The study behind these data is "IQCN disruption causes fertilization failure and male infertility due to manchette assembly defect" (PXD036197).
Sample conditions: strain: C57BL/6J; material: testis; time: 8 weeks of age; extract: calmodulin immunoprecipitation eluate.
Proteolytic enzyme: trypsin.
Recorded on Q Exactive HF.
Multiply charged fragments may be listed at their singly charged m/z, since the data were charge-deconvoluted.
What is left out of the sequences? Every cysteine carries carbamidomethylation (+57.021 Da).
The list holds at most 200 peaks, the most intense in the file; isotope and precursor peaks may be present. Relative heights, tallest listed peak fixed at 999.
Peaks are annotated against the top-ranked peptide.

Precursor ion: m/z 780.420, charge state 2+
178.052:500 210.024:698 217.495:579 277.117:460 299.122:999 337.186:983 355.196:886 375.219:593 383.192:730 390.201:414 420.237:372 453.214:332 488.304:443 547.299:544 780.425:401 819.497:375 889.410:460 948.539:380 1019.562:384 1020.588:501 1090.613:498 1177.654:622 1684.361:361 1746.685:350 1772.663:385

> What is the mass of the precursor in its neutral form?
Neutral mass = 2 × (m/z − 1.00728) = 1558.825 Da.

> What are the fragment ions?
375.219 = y3 +VEK, 488.304 = y4 +L, 819.497 = y7 +FLA, 948.539 = y8 +E, 1019.562 = y9 +A, 1090.613 = y10 +A, 1177.654 = y11 +S, 383.192 = b4, 355.196 = a4, 390.201 = int EFL

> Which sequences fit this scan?
[Gln->pyro-Glu]-QGTISAAEFLALVEK
Match confidence: high, 99%

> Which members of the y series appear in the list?
y3, y4, y7, y8, y9, y10 and y11.

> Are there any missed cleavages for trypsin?
No missed cleavages.

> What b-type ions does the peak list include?
b4.